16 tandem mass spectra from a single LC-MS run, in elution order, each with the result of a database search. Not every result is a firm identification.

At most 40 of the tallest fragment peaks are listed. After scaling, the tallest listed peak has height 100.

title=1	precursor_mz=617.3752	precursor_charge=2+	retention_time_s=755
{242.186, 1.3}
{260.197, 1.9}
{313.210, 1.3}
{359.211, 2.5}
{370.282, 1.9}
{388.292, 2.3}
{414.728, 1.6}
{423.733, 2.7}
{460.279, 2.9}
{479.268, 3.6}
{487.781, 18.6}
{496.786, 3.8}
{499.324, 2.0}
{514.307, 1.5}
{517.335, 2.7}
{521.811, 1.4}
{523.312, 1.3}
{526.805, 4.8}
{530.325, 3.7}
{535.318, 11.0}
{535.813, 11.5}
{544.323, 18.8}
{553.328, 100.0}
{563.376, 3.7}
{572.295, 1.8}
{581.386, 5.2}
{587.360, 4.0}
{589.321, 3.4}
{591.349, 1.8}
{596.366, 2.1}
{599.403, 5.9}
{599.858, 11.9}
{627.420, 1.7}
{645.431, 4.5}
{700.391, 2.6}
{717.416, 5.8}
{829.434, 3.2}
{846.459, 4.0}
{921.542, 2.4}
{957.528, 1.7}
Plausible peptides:
1. RRFEKEKLK (prob. 99%)
Modifications: none; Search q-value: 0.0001
Fragment ions: 242.186 (y2-H2O); 260.197 (y2); 313.210 (b2); 359.211 (b5++); 370.282 (y3-H2O); 388.292 (y3); 414.728 (b6-H2O++); 423.733 (b6++); 460.279 (b3); 479.268 (b7-NH3++); 487.781 (b7++); 499.324 (y4-H2O); 517.335 (y4); 530.325 (y8-H2O++); 535.318 (b8-H2O++); 535.813 (b8-NH3++); 544.323 (b8++); 572.295 (b4-NH3); 589.321 (b4); 627.420 (y5-H2O); 645.431 (y5); 700.391 (b5-NH3); 717.416 (b5); 829.434 (b6-NH3); 846.459 (b6); 921.542 (y7); 957.528 (b7-NH3)

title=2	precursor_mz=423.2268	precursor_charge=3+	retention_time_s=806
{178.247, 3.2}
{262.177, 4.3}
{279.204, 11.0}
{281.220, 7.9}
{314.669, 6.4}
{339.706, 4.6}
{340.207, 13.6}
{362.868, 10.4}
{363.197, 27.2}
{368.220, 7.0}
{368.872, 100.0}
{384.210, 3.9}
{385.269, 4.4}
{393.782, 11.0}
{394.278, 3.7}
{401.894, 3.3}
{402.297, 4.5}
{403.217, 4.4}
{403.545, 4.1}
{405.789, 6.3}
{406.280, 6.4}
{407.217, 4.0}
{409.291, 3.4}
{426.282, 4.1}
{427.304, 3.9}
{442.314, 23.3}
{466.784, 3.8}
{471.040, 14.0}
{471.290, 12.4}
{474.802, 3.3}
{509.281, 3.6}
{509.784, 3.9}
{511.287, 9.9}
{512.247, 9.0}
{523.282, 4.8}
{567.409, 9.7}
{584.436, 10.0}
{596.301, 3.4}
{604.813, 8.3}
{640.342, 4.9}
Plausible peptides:
1. RRWEKSSRY (prob. 90%)
Modifications: none; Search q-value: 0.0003
Fragment ions: 314.669 (b4++); 471.290 (a3); 512.247 (y4); 640.342 (y5)

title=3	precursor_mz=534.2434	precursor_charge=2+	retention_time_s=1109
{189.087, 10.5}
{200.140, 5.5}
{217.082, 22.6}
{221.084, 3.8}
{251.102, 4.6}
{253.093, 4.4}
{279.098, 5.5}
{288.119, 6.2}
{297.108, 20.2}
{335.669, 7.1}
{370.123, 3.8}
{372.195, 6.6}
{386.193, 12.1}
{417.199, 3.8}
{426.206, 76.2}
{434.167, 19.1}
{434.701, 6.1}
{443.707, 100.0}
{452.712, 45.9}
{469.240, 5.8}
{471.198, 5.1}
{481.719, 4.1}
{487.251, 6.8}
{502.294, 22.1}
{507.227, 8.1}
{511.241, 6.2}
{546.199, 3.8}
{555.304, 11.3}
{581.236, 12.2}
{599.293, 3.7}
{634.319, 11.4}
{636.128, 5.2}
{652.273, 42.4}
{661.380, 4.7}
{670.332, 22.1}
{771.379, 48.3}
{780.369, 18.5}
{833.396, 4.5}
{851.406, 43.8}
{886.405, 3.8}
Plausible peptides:
1. SEAKAFHDY (prob. 99%)
Modifications: none; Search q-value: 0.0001
Fragment ions: 189.087 (a2); 200.140 (int(AK)); 217.082 (b2); 253.093 (int(HD)); 279.098 (y2-H2O); 288.119 (b3); 297.108 (y2); 386.193 (b7++); 417.199 (y7-H2O++); 426.206 (y7++); 434.167 (y3); 434.701 (b8-H2O++); 443.707 (b8++); 469.240 (b5-H2O); 471.198 (int(AFHD)); 481.719 (y8-H2O++); 487.251 (b5); 581.236 (y4); 634.319 (b6); 652.273 (y5); 771.379 (b7); 780.369 (y6); 833.396 (y7-H2O); 851.406 (y7); 886.405 (b8)

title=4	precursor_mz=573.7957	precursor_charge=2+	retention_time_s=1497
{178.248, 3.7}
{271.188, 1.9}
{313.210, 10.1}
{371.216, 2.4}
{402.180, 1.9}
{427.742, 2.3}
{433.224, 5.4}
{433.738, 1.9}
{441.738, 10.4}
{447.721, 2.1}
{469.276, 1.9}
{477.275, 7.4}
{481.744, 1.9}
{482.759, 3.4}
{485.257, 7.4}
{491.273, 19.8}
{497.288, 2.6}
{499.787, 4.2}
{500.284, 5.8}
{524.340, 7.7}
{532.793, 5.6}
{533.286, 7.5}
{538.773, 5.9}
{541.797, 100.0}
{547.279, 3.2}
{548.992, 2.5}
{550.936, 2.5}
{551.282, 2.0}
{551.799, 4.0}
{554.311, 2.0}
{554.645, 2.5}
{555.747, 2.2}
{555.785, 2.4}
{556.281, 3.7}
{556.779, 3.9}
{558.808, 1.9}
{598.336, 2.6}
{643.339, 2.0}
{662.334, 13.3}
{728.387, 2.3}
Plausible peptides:
1. RRGDFIHVM(ox) (prob. 99%)
Modifications: oxidation on M9; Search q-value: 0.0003
Fragment ions: 313.210 (b2); 402.180 (y3); 433.224 (b7-NH3++); 441.738 (b7++); 482.759 (b8-NH3++); 485.257 (b4); 491.273 (b8++); 497.288 (int(FIHV)); 541.797 (precursor-CH4SO++); 598.336 (y5-CH4SO); 662.334 (y5); 728.387 (b6-NH3)

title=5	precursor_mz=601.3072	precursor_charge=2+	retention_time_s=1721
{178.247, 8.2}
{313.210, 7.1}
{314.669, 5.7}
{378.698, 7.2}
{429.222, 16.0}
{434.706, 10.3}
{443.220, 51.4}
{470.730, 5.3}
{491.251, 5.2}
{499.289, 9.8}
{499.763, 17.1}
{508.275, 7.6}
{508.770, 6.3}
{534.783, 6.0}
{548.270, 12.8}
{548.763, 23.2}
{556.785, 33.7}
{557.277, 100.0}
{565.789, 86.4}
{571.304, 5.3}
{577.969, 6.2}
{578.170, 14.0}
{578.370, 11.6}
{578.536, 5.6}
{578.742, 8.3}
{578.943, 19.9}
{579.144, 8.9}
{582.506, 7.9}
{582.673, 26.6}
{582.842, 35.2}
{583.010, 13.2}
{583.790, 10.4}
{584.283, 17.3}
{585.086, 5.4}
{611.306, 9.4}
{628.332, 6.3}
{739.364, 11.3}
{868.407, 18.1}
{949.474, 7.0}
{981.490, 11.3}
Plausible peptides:
1. RRWEQELNA (prob. 99%)
Modifications: none; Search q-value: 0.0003
Fragment ions: 313.210 (b2); 314.669 (b4++); 378.698 (b5++); 434.706 (b6-NH3++); 443.220 (b6++); 491.251 (b7-NH3++); 499.289 (b3); 499.763 (b7++); 548.270 (b8-NH3++); 556.785 (b8++); 611.306 (b4-NH3); 628.332 (b4); 739.364 (b5-NH3); 868.407 (b6-NH3); 981.490 (b7-NH3)

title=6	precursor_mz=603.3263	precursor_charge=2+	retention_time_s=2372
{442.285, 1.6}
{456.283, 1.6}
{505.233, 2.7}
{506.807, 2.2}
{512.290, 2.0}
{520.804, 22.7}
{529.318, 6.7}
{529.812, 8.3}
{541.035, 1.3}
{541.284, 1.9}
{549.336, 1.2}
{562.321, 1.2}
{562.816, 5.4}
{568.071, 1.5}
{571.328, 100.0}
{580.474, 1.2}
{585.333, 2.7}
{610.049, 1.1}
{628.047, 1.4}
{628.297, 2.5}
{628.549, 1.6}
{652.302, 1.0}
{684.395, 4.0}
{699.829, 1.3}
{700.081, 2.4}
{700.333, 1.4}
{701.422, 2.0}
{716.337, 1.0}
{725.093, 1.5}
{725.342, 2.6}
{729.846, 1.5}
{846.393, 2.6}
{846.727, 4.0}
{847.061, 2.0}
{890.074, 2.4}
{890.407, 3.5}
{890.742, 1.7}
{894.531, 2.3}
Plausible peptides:
1. RRIQFPIEM(ox) (prob. 99%)
Modifications: oxidation on M9; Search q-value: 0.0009
Fragment ions: 456.283 (b7++); 505.233 (y4); 512.290 (b8-NH3++); 520.804 (b8++); 571.328 (precursor-CH4SO++); 652.302 (y5); 684.395 (b5-NH3); 701.422 (b5); 894.531 (b7-NH3)

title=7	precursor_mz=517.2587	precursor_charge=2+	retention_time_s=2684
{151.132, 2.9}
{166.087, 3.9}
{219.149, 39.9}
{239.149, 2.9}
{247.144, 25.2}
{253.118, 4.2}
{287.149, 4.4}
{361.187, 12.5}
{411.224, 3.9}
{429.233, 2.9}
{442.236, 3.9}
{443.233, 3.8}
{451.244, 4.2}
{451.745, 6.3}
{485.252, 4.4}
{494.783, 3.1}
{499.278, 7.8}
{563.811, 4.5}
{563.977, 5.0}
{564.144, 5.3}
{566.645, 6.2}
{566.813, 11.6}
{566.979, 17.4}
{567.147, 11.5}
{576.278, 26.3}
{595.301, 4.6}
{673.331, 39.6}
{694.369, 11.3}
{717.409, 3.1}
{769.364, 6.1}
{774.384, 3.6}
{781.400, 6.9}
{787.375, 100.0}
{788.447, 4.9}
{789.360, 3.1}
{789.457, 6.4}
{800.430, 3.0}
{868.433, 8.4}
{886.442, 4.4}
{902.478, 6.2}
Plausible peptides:
1. FVNPHVSSF (prob. 99%)
Modifications: none; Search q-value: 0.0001
Fragment ions: 166.087 (y1); 219.149 (a2); 247.144 (b2); 253.118 (y2); 361.187 (b3); 576.278 (y5); 595.301 (b5); 673.331 (y6); 694.369 (b6); 769.364 (y7-H2O); 781.400 (b7); 787.375 (y7); 868.433 (b8); 886.442 (y8)

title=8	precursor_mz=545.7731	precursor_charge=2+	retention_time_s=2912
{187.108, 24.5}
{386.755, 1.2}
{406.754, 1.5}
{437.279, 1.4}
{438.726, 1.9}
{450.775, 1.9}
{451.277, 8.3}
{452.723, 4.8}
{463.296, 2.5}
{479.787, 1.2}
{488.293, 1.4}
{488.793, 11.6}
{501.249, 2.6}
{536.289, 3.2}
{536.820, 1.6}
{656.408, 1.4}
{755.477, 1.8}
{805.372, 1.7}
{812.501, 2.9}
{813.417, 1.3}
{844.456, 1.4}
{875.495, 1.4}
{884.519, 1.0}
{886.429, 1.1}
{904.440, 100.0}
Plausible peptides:
1. GLSMERMVPA (prob. 90%)
Modifications: none; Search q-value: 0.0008
Fragment ions: 187.108 (y2); 452.723 (b8++); 501.249 (b9++); 805.372 (b7); 886.429 (b8-H2O); 904.440 (b8)

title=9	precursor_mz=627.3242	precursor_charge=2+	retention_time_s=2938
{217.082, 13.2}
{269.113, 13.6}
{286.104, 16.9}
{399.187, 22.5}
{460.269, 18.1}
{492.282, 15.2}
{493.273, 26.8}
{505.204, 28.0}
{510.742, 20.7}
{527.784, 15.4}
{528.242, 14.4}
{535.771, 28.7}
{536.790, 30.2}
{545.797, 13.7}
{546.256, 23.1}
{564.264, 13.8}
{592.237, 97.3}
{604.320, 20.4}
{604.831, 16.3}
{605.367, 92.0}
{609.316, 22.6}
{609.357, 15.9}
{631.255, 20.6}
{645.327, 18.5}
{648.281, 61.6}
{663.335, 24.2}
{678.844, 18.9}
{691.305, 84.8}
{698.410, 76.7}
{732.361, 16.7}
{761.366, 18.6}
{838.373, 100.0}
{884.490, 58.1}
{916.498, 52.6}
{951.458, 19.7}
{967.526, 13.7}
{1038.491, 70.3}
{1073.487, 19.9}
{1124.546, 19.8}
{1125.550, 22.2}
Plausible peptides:
1. KRNWIWTSY (prob. 99%)
Modifications: none; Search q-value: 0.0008
Fragment ions: 269.113 (y2); 493.273 (b7++); 527.784 (b8-H2O++); 536.790 (b8++); 698.410 (b5); 884.490 (b6); 967.526 (b7-H2O); 1125.550 (y8)

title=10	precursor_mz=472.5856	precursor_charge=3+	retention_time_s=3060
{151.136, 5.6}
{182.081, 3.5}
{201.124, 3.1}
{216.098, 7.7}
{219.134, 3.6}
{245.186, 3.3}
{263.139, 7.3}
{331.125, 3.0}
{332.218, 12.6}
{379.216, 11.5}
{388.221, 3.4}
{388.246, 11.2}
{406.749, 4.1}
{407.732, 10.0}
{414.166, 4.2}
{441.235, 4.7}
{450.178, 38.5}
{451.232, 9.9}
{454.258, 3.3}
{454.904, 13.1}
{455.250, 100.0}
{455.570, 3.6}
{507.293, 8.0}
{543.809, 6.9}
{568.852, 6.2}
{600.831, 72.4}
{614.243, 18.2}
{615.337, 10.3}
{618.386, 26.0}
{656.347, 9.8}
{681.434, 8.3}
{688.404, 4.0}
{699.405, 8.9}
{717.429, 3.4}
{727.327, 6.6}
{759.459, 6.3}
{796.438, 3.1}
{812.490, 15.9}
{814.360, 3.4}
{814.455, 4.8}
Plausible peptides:
1. SQNYRLFFKNV (prob. 90%)
Modifications: none; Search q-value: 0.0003
Fragment ions: 216.098 (b2); 507.293 (y4); 543.809 (y8++); 600.831 (y9++); 656.347 (y10-NH3++)
Probable second peptide in the scan: SENPGEISL, charge 2, m/z 473.23; its peaks: 219.134 (y2); 331.125 (b3); 332.218 (y3); 614.243 (b6); 615.337 (y6); 727.327 (b7); 814.360 (b8)

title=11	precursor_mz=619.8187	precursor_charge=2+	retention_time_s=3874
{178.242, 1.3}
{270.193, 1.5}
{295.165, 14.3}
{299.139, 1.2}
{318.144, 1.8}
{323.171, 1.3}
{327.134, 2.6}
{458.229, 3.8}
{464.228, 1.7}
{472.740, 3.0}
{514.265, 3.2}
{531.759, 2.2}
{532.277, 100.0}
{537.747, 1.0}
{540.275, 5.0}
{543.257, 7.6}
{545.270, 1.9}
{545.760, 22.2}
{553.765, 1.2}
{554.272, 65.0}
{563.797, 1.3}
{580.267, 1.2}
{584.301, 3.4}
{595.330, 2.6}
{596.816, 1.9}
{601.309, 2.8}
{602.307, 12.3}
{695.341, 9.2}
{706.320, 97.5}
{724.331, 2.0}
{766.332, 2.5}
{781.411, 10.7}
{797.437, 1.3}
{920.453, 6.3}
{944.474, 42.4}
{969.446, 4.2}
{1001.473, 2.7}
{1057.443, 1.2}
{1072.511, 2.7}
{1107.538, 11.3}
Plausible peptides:
1. RLPNNWYYI (prob. 99%)
Modifications: none; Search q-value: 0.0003
Fragment ions: 270.193 (b2); 295.165 (y2); 299.139 (int(YY-CO)); 327.134 (int(YY)); 458.229 (y3); 464.228 (b7-NH3++); 472.740 (b7++); 545.270 (b8-H2O++); 545.760 (b8-NH3++); 554.272 (b8++); 595.330 (b5); 781.411 (b6); 944.474 (b7); 969.446 (y7); 1107.538 (b8)
Probable second peptide in the scan: GYPPQYPPTAF, charge 2, m/z 619.30; its peaks: 318.144 (b3); 532.277 (y5); 543.257 (b5); 695.341 (y6); 706.320 (b6); 920.453 (y8); 1001.473 (b9); 1072.511 (b10)

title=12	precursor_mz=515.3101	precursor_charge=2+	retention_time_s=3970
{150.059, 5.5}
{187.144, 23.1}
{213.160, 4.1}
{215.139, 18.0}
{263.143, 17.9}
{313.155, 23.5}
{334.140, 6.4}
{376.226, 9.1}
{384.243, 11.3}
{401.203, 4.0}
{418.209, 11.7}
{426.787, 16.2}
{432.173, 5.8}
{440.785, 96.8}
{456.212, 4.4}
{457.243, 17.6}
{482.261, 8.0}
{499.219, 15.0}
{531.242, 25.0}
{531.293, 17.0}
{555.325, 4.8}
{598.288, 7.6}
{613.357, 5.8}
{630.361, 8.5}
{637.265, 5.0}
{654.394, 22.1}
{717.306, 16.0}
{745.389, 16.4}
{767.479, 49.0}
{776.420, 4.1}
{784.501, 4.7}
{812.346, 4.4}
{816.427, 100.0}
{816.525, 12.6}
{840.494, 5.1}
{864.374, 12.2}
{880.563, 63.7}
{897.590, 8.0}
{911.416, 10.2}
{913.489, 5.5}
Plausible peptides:
1. GRIVEVLLM (prob. 99%)
Modifications: none; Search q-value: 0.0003
Fragment ions: 150.059 (y1); 263.143 (y2); 376.226 (y3); 384.243 (b7++); 440.785 (b8++); 555.325 (b5); 654.394 (b6); 767.479 (b7); 880.563 (b8)
Probable second peptide in the scan: TLADVLYHV, charge 2, m/z 515.78; its peaks: 215.139 (b2); 401.203 (b4); 418.209 (y3); 531.293 (y4); 613.357 (b6); 630.361 (y5); 745.389 (y6); 776.420 (b7); 816.427 (y7)

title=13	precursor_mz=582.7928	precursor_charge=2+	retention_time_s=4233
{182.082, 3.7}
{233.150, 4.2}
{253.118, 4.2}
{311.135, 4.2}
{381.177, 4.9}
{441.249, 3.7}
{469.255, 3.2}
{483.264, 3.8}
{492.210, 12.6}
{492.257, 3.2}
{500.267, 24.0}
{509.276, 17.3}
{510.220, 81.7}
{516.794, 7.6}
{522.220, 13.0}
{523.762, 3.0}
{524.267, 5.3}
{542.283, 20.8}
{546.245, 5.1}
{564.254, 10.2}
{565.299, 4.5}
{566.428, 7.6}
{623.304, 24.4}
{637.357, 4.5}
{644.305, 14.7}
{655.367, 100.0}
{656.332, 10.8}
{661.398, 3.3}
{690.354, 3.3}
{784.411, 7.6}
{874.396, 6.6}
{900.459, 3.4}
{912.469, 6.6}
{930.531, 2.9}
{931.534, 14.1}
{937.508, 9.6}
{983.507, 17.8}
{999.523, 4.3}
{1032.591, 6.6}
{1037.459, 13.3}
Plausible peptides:
1. EELGLIEQAY (prob. 99%)
Modifications: none; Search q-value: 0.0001
Fragment ions: 182.082 (y1); 253.118 (y2); 381.177 (y3); 492.210 (y4-H2O); 510.220 (y4); 524.267 (b5-H2O); 542.283 (b5); 623.304 (y5); 637.357 (b6-H2O); 655.367 (b6); 784.411 (b7); 912.469 (b8); 983.507 (b9)

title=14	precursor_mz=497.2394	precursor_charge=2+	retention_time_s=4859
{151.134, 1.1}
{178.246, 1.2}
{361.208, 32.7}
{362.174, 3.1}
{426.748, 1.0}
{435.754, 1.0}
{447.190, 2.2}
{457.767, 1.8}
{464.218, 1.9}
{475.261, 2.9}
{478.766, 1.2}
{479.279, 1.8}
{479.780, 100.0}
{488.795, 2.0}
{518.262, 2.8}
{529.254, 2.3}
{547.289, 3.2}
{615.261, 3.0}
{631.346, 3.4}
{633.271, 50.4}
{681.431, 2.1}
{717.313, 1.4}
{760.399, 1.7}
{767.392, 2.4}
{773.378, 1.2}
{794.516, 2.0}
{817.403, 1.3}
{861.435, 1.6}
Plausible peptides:
1. SLDMWSVGV (prob. 90%)
Modifications: none; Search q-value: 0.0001
Fragment ions: 361.208 (y4); 447.190 (b4); 547.289 (y5); 615.261 (b5-H2O); 633.271 (b5)

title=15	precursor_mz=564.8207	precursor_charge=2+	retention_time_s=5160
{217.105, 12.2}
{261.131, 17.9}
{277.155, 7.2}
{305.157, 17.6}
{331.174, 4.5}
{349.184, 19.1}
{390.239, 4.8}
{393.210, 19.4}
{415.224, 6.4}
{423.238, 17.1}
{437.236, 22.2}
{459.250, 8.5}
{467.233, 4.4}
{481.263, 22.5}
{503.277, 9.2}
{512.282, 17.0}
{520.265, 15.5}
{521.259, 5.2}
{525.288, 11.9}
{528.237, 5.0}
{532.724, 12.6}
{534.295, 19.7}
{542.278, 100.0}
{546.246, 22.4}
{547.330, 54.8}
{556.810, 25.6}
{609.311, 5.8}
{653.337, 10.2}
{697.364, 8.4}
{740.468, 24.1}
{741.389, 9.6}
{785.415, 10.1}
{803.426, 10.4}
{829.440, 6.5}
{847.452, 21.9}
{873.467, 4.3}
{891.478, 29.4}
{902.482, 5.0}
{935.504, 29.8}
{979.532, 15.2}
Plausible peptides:
1. YLIDVFVFL (prob. 35%)
2. YLLDVFVFL (prob. 35%)
3. other (prob. 30%)
Leucine and isoleucine cannot be told apart here.
Fragment ions (best match): 277.155 (b2); 390.239 (b3); 979.532 (b8-H2O)

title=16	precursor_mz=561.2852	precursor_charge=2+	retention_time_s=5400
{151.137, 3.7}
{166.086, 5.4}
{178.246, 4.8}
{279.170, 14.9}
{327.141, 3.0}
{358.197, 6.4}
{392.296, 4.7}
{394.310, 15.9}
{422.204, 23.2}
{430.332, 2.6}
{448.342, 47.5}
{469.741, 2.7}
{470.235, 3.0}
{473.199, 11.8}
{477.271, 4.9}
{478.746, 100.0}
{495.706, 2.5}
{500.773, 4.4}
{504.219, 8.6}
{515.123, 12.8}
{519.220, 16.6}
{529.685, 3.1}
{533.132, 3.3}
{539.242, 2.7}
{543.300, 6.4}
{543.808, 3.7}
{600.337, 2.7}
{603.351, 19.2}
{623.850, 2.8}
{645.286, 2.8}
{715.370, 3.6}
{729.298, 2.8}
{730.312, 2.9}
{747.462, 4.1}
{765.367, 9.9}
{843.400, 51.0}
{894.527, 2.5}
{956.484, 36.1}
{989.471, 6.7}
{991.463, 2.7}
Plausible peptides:
1. QEGGFPNILF (prob. 90%)
Modifications: none; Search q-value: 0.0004
Fragment ions: 166.086 (y1); 279.170 (y2); 519.220 (b5); 603.351 (y5); 730.312 (b7); 843.400 (b8); 956.484 (b9)

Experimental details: Biological source: Homo sapiens. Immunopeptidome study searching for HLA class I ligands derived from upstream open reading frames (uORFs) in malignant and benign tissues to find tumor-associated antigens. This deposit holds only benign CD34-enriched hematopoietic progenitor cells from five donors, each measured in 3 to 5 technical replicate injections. HLA class I immunoaffinity purification with pan-HLA antibody W6/32 from CD34-enriched progenitor cells; peptides separated on 25 cm PepMap nano-LC column, 90 min gradient, Orbitrap Fusion Lumos, data-dependent top-speed CID, m/z 400–650. Sample conditions: material: CD34-enriched hematopoietic progenitor cells from mobilized blood; clinical group: benign (no hematological malignancy); extract: HLA class I peptides (W6/32 immunoaffinity); method: nano-LC-MS/MS, Orbitrap Fusion Lumos, CID, positive. Digestion protocol: none (no protease). The fragmentation method was CID.